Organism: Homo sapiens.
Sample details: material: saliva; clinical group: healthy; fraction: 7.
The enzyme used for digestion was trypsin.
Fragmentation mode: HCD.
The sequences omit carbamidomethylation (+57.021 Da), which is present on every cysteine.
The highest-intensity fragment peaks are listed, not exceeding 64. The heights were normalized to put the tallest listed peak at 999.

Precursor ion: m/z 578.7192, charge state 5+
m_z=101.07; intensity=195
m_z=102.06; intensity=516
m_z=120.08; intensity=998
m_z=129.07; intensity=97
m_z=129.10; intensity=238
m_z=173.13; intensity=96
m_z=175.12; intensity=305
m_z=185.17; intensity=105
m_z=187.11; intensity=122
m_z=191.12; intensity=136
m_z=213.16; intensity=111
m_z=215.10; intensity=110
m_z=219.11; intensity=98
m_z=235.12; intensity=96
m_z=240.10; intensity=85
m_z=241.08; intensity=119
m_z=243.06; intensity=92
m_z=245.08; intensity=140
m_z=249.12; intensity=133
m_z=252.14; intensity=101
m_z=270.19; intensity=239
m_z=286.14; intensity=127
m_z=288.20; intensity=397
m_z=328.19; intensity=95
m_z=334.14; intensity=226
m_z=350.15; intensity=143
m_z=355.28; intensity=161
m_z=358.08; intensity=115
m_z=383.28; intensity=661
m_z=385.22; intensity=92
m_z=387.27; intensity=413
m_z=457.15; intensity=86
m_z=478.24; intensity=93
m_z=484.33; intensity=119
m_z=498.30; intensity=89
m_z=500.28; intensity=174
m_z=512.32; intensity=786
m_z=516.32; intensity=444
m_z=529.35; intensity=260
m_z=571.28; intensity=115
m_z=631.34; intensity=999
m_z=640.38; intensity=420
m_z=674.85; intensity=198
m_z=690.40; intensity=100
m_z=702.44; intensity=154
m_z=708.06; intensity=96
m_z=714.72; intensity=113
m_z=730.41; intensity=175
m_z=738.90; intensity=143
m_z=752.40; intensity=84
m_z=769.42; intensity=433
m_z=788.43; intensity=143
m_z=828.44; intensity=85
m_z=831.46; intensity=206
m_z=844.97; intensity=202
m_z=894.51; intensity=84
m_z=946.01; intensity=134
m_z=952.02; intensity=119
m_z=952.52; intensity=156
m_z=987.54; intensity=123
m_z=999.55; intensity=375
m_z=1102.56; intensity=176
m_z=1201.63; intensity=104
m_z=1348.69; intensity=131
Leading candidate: RLLEQEFADVIVKPHDPATVDEVLR (prob. 99%)
PTMs: none
Formula: C129H209N35O40
Theoretical neutral mass: 2888.5396 Da
Backbone bonds with an ion: 19 of 24
Protein match: Cornulin (CRNN, Q9UBG3)
Observed mass: 2888.560 Da
Stretches of unproven order: R1-L2, F7-A8, P14-D16, P17-A18
Annotation:
m/z 175.12: y1
m/z 288.20: y2
m/z 387.27: y3
m/z 516.32: y4
m/z 631.34: y5
m/z 730.41: y6
m/z 831.46: y7
m/z 999.55: y9
m/z 500.28: y9^2
m/z 1348.69: y12
m/z 674.85: y12^2
m/z 738.90: y13^2
m/z 788.43: y14^2
m/z 844.97: y15^2
m/z 894.51: y16^2
m/z 952.02: y17^2
m/z 270.19: b2
m/z 383.28: b3
m/z 512.32: b4
m/z 640.38: b5
m/z 769.42: b6
m/z 385.22: b6^2
m/z 1102.56: b9
m/z 1201.63: b10
m/z 946.01: b16^2
m/z 498.30: y4-18
m/z 752.40: b6-17
m/z 355.28: a3
m/z 484.33: a4
m/z 185.17: int. VI-28
m/z 187.11: int. DV-28
m/z 191.12: int. FA-28
m/z 213.16: int. VI
m/z 215.10: int. DV
m/z 219.11: int. FA
m/z 235.12: int. PH
m/z 245.08: int. DE
m/z 286.14: int. ADV
m/z 328.19: int. DVI
m/z 334.14: int. FAD
m/z 350.15: int. PHD
m/z 478.24: int. KPHD
m/z 101.07: imm(Q)
m/z 102.06: imm(E)
m/z 120.08: imm(F)
m/z 952.52: y17^2 13C